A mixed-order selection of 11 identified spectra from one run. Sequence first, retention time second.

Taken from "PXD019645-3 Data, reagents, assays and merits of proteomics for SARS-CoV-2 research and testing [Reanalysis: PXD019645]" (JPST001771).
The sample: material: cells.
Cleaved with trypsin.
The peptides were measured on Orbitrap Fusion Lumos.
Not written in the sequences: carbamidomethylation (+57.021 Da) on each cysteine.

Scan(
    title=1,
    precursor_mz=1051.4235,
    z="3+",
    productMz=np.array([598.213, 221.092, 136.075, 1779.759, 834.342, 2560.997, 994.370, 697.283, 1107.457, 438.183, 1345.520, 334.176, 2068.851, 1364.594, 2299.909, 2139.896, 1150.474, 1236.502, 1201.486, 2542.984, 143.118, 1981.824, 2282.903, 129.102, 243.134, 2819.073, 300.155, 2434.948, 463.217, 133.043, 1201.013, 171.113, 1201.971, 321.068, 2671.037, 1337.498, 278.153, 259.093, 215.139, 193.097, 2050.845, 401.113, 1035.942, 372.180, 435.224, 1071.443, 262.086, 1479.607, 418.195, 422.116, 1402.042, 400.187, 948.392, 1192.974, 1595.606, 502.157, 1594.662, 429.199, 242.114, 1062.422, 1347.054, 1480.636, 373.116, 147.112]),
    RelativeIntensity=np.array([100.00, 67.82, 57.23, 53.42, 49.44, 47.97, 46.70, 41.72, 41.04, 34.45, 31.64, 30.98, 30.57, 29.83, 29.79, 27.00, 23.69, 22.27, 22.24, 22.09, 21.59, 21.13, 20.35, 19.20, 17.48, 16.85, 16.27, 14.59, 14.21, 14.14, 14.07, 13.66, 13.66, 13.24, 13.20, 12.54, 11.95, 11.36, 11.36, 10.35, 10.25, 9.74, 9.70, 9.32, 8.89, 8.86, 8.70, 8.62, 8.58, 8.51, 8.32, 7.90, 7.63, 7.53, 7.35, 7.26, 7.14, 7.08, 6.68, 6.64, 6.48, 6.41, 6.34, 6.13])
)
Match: YGLEECTCASSDGKDDKELCHVCCMK - firm, 99%
Peak identities: y_1-H2O 129.10, imm. C(cam) 133.04, imm. Y 136.08, int GL-CO 143.12, y_1 147.11, int GL 171.11, a_2 193.10, int LE-CO 215.14, b_2 221.09, int LE 243.13, int EE 259.09, int CT 262.09, y_2 278.15, int GLE 300.16, int CC 321.07, b_3 334.18, int CTC 422.12, int GLEE 429.20, a_4 435.22, y_3 438.18, b_4 463.22, y_4 598.21, y_5 697.28, y_6 834.34, y_7 994.37, b_19-NH3²⁺ 1071.44, y_8 1107.46, y_19²⁺ 1150.47, y_9 1236.50, y_22²⁺ 1345.52, y_10 1364.59, y_11 1479.61, y_12 1594.66, y_14 1779.76, y_16 1981.82, y_17-H2O 2050.85, y_17 2068.85, y_18 2139.90, y_19-NH3 2282.90, y_19 2299.91, y_21-H2O 2542.98, y_21 2561.00, y_23 2819.07
RT: 6.8 min

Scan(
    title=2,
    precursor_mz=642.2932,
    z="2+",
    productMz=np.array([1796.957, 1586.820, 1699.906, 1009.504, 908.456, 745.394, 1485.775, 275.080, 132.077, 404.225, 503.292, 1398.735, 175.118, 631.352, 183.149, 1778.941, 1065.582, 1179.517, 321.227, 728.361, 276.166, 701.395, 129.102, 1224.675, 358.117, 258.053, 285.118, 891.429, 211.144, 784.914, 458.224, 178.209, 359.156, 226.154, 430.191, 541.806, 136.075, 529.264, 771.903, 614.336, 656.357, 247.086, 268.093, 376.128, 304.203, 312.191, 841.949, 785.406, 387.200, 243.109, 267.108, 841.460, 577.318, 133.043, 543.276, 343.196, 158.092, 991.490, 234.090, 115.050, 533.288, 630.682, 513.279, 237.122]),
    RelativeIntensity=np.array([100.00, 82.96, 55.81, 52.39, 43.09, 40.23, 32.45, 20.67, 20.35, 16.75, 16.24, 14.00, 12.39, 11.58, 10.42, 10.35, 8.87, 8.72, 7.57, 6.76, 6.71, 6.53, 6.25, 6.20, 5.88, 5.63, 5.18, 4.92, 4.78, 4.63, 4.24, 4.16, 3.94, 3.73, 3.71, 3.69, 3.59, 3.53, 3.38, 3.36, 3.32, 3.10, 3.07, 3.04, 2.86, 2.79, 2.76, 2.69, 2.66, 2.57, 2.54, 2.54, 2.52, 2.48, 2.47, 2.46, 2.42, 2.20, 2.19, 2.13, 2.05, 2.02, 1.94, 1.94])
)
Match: NCTYNQVQTR - firm, 99%
Peak identities: imm. C(cam) 133.04, imm. Y 136.08, y_1-NH3 158.09, y_1 175.12, a_2 247.09, b_2-NH3 258.05, b_2 275.08, y_2 276.17, b_3-H2O 358.12, b_3 376.13, y_3-NH3 387.20, y_3 404.23, y_4 503.29, y_5 631.35, y_6-NH3 728.36, y_6 745.39, y_7-NH3 891.43, y_7 908.46, y_8-H2O 991.49, y_8 1009.50
RT: 3.7 min

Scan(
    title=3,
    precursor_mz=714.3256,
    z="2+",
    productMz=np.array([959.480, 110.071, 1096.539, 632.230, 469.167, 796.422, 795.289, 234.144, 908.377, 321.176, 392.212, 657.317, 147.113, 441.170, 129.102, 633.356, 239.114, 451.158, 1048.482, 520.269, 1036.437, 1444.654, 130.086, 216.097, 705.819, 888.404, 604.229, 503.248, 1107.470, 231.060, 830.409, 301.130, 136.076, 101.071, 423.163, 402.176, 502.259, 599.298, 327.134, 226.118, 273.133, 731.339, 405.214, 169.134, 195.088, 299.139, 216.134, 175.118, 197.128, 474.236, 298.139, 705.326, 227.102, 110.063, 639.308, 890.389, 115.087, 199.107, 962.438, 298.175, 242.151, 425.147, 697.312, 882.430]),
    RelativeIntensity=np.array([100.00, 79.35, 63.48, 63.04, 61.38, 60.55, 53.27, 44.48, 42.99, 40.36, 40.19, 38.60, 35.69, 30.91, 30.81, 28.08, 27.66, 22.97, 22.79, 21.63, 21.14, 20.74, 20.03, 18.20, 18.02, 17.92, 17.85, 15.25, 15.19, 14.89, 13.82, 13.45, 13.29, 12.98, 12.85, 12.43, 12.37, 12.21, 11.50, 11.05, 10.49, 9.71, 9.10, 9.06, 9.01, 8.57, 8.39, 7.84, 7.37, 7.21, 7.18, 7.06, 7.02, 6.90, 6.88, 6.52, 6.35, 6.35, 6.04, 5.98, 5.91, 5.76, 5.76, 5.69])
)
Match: DDTHYYIQASSK - firm, 99%
Peak identities: imm. Q 101.07, imm. H 110.07, y_1-H2O 129.10, y_1-NH3 130.09, imm. Y 136.08, y_1 147.11, y_2-H2O 216.13, b_2 231.06, y_2 234.14, int TH 239.11, int IQ 242.15, int HY-CO 273.13, int YY-CO 299.14, int HY 301.13, y_3 321.18, int YY 327.13, y_4 392.21, int THY 402.18, int YIQ 405.21, a_4 441.17, b_4-H2O 451.16, b_4 469.17, y_5-H2O 502.26, y_5-NH3 503.25, y_5 520.27, y_10²⁺ 599.30, b_5 632.23, y_6 633.36, b_6 795.29, y_7 796.42, b_7 908.38, y_8 959.48, b_8 1036.44, y_9 1096.54, b_9 1107.47
RT: 5.9 min

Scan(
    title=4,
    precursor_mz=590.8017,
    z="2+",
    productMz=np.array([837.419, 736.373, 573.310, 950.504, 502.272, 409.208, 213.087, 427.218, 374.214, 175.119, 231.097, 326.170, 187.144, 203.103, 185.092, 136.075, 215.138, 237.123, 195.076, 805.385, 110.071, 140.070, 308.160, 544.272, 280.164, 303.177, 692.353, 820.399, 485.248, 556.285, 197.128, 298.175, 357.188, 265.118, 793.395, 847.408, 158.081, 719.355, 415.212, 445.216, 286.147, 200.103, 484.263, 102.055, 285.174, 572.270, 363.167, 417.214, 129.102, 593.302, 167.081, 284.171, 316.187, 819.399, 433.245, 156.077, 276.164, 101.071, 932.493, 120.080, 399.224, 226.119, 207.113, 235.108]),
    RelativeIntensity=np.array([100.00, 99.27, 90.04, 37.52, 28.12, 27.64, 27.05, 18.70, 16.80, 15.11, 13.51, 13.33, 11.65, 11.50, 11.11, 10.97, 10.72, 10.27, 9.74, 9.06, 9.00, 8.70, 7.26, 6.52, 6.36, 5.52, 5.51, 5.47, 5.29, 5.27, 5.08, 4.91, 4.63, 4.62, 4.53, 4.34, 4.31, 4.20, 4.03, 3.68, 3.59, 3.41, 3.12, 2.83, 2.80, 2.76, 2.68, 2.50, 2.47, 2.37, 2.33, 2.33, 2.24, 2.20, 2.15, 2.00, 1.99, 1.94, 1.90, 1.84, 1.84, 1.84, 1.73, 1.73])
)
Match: ETLTYAQAQR - firm, 99%
Peak identities: imm. Q 101.07, a_1 102.06, imm. Y 136.08, y_1 175.12, int TL-CO 187.14, int TL-H2O 197.13, int AQ 200.10, a_2 203.10, int YA-CO 207.11, b_2-H2O 213.09, int TL 215.14, b_2 231.10, int YA 235.11, int TY-CO 237.12, int TY 265.12, y_2-NH3 286.15, y_2 303.18, a_3 316.19, b_3-H2O 326.17, y_3-NH3 357.19, int YAQ 363.17, y_3 374.21, b_4-H2O 427.22, y_4-H2O 484.26, y_4-NH3 485.25, y_4 502.27, y_5-NH3 556.29, y_5 573.31, y_6 736.37, y_7-NH3 820.40, y_7 837.42, y_8-H2O 932.49, y_8 950.50
RT: 5.5 min

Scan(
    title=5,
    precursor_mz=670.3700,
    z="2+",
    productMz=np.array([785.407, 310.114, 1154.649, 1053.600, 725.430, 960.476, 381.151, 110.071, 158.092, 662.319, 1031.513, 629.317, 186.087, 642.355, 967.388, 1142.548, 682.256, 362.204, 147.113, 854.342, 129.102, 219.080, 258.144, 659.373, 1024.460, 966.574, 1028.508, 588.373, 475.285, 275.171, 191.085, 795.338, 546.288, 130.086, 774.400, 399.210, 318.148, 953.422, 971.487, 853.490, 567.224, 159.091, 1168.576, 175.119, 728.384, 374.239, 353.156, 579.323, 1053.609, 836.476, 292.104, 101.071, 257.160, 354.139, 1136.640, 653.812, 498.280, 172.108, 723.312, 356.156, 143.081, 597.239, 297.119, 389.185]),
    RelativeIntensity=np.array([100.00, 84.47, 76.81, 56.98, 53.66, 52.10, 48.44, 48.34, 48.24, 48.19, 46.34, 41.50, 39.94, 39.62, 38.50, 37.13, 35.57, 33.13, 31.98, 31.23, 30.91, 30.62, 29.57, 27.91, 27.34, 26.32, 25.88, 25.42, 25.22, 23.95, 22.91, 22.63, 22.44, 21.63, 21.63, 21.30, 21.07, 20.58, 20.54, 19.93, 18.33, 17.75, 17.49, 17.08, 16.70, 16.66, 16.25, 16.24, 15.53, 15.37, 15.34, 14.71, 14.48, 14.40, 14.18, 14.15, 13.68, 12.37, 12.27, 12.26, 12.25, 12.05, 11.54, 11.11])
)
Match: NATSLQHLLSGAK - firm, 99%
Peak identities: imm. Q 101.07, imm. H 110.07, y_1-H2O 129.10, y_1-NH3 130.09, y_1 147.11, a_2 158.09, b_2 186.09, y_3-H2O 257.16, y_3-NH3 258.14, y_3 275.17, b_4-H2O 356.16, y_4 362.20, y_5 475.29, y_6 588.37, y_7 725.43, y_8 853.49, y_9 966.57, y_10 1053.61, y_11-H2O 1136.64, y_11 1154.65
Likely interfering peptide: DGHAWDIGDVQK (2+), giving b_3 310.11, y_3 374.24, b_4 381.15, y_5 546.29, y_6 659.37, b_6 682.26, y_7 774.40, b_7 795.34, y_8 960.48, b_9 967.39, y_9 1031.51, y_10 1168.58
RT: 8.2 min

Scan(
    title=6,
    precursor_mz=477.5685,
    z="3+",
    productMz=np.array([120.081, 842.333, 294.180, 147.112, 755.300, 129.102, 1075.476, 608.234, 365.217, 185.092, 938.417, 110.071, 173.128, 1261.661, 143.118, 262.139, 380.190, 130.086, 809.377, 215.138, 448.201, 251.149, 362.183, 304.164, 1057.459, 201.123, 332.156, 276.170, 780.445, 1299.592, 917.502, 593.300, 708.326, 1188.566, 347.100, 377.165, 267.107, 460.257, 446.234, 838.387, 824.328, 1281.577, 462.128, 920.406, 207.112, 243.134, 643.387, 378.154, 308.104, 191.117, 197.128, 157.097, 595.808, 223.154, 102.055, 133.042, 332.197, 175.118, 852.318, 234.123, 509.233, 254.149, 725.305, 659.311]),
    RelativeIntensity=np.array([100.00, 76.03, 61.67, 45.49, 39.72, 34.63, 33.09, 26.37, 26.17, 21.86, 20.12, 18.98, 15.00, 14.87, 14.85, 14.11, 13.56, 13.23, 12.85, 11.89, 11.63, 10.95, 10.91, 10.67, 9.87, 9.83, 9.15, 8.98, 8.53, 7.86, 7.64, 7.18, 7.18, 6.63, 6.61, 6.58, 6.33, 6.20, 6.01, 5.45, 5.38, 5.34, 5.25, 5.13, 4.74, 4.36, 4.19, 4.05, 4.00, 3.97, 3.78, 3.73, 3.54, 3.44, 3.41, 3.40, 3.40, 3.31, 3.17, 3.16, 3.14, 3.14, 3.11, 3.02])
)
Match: IELHETDFNGQK - firm, 99%
Peak identities: imm. E 102.06, imm. H 110.07, imm. F 120.08, y_1-H2O 129.10, y_1-NH3 130.09, y_1 147.11, a_2 215.14, b_2 243.13, y_3 332.20, b_6²⁺ 362.18, int ELH 380.19, y_4 446.23, int ELHE 509.23, y_5 593.30, y_11²⁺ 659.31, y_6 708.33, y_7 809.38, b_7 838.39, y_8-H2O 920.41, y_8 938.42, y_9-H2O 1057.46, y_9 1075.48, y_10 1188.57, y_11-H2O 1299.59
RT: 6.4 min

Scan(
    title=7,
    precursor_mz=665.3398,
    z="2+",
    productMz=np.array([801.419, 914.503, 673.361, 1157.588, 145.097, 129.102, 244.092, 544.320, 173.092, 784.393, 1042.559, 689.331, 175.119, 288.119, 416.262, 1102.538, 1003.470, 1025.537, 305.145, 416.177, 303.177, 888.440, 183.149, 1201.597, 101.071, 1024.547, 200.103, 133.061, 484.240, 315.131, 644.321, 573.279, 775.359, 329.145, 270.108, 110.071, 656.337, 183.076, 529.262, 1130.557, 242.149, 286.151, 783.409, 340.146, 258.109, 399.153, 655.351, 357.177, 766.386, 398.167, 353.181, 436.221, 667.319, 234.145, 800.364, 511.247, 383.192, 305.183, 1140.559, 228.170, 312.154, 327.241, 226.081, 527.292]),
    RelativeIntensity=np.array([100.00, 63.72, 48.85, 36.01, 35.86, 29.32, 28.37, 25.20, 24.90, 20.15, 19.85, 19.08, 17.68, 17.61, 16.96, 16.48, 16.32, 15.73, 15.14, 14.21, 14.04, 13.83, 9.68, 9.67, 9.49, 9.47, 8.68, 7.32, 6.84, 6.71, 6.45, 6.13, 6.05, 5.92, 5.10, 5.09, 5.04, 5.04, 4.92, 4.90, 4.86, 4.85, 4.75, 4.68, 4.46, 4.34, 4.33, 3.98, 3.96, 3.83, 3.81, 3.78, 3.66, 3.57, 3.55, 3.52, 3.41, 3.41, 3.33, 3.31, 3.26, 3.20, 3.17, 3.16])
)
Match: TADQLQEQLQR - firm, 99%
Peak identities: imm. Q 101.07, a_2 145.10, b_2 173.09, y_1 175.12, int QL 242.15, int DQ 244.09, int QE 258.11, b_3-H2O 270.11, y_2-NH3 286.15, b_3 288.12, y_2 303.18, int ADQ 315.13, int DQL 357.18, b_4-H2O 398.17, b_4-NH3 399.15, b_4 416.18, y_3 416.26, b_5-H2O 511.25, y_4-NH3 527.29, b_5 529.26, y_4 544.32, y_5-H2O 655.35, precursor-H2O²⁺ 656.34, y_5 673.36, y_6-H2O 783.41, y_6-NH3 784.39, y_6 801.42, y_7 914.50, y_8-H2O 1024.55, y_8-NH3 1025.54, y_8 1042.56, y_9-NH3 1140.56, y_9 1157.59
RT: 6.8 min

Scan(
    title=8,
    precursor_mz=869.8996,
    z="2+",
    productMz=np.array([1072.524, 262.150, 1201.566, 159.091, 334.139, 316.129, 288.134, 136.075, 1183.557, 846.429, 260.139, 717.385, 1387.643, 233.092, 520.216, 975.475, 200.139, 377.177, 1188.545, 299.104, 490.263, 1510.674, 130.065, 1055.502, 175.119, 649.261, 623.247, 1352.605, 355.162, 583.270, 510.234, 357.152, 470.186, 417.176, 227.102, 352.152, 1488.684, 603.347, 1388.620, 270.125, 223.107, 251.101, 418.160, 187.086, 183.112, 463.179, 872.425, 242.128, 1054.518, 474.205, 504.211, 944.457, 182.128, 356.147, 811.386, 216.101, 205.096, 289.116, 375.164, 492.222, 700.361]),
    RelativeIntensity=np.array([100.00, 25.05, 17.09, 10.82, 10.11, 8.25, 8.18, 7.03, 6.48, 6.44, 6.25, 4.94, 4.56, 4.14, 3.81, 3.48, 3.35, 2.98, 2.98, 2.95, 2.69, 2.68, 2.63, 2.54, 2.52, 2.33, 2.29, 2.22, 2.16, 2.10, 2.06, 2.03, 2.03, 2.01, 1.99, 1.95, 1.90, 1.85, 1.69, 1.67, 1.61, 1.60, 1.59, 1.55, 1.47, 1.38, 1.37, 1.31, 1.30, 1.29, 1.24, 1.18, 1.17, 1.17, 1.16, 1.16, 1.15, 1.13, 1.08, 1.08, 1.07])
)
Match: YSTWEPEENILDSR - firm, 99%
Peak identities: imm. Y 136.08, imm. W 159.09, y_1 175.12, a_2 223.11, int EP 227.10, b_2-H2O 233.09, b_2 251.10, int TW-CO 260.14, y_2 262.15, int TW-H2O 270.13, int TW 288.13, int WE 316.13, b_3-H2O 334.14, b_3 352.15, int EPE 356.15, int STW 375.16, y_3 377.18, int TWE 417.18, int PEEN 470.19, y_4 490.26, int STWE 504.21, b_4-H2O 520.22, int PEENI 583.27, y_5 603.35, b_5-H2O 649.26, y_6-NH3 700.36, y_6 717.39, y_7 846.43, y_8 975.48, y_9-H2O 1054.52, y_9-NH3 1055.50, y_9 1072.52, y_10-H2O 1183.56, y_10 1201.57, y_11 1387.64, y_12 1488.68
RT: 11.9 min

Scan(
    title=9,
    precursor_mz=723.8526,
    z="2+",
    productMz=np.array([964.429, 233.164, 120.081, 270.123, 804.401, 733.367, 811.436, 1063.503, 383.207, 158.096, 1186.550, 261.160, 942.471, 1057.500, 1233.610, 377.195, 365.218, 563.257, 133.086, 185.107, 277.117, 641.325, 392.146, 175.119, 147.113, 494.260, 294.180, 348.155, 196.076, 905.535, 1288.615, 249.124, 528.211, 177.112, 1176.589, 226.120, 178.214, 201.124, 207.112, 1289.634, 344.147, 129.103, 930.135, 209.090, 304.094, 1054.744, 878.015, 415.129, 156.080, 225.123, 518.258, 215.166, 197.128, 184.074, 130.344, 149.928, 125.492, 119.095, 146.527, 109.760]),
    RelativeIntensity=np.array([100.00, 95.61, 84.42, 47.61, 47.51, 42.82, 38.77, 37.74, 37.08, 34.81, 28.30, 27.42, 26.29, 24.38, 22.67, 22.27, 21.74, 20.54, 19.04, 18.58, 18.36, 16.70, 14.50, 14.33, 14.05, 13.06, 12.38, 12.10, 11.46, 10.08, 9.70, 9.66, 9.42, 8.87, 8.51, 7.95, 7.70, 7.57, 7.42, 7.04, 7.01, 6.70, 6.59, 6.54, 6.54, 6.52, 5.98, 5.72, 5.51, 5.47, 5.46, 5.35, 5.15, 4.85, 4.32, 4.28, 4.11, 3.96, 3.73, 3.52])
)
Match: LFEDMGLFEAFK - firm, 99%
Peak identities: imm. F 120.08, y_1-H2O 129.10, y_1 147.11, a_2 233.16, b_2 261.16, y_2 294.18, int DMG 304.09, int FEA 348.16, y_3 365.22, int FED 392.15, y_4 494.26, y_5 641.33, y_7 811.44, y_8 942.47, y_9 1057.50, y_10 1186.55
RT: 16.6 min

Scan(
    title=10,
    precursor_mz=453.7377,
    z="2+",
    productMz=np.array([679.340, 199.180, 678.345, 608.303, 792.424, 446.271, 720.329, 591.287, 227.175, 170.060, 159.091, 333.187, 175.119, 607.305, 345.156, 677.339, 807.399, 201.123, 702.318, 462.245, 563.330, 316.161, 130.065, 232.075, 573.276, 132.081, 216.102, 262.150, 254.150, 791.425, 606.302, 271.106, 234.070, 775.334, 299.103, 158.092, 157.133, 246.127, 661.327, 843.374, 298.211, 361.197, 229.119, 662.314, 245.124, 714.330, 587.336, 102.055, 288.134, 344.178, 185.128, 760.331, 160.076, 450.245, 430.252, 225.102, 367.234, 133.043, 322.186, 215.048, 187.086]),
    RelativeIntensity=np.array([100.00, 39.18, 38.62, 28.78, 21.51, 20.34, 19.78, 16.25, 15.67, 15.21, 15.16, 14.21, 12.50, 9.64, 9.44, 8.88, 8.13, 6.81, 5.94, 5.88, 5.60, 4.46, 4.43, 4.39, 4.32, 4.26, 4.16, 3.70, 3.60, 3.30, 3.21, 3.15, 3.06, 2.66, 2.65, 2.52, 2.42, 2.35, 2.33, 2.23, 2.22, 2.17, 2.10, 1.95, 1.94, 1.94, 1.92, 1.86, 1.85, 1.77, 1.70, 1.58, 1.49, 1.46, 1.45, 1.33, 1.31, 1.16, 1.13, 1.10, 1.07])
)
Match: VEDLQFR - firm, 99%
Peak identities: imm. E 102.06, y_1-NH3 158.09, y_1 175.12, a_2 201.12, b_2 229.12, y_2 322.19, y_3 450.25, y_4 563.33, y_5-NH3 661.33, y_6 807.40
RT: 7.4 min

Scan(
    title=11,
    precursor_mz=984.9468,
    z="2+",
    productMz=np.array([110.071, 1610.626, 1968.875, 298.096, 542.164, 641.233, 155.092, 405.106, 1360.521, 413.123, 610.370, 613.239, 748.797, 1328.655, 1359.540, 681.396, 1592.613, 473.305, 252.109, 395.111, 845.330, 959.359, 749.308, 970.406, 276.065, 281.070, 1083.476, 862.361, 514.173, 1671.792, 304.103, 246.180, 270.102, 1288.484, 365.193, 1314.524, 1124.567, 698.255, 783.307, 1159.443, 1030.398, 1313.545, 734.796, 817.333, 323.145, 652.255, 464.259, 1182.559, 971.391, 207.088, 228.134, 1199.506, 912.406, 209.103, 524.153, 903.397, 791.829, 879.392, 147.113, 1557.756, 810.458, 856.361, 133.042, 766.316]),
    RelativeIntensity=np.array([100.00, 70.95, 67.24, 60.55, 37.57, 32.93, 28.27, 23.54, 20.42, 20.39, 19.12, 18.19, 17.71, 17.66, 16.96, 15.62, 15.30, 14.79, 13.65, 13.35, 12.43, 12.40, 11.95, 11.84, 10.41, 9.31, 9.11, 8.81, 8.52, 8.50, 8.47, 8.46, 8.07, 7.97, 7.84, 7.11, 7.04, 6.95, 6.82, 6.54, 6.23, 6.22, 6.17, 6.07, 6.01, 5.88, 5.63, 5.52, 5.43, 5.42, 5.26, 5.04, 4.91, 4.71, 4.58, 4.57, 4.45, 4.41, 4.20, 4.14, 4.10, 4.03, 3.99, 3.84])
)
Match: HCDEVGFNAEEAHNIVK - firm, 99%
Peak identities: imm. H 110.07, imm. C(cam) 133.04, y_1 147.11, int AH 209.10, int NI 228.13, y_2 246.18, int HN 252.11, a_2 270.10, int CD 276.07, b_2 298.10, int AHN 323.15, int HNI 365.19, b_3-H2O 395.11, int CDE 405.11, b_3 413.12, int HNIV 464.26, y_4 473.31, a_4 514.17, b_4-H2O 524.15, b_4 542.16, y_5 610.37, a_5 613.24, b_5 641.23, y_6 681.40, b_6 698.26, b_13²⁺ 748.80, a_7 817.33, b_7 845.33, b_15²⁺ 862.36, b_8 959.36, b_9 1030.40, y_10 1124.57, b_10 1159.44, b_11 1288.48, y_12 1328.66, b_14-H2O 1592.61, b_14 1610.63, y_15 1671.79, precursor 1968.88
RT: 7.1 min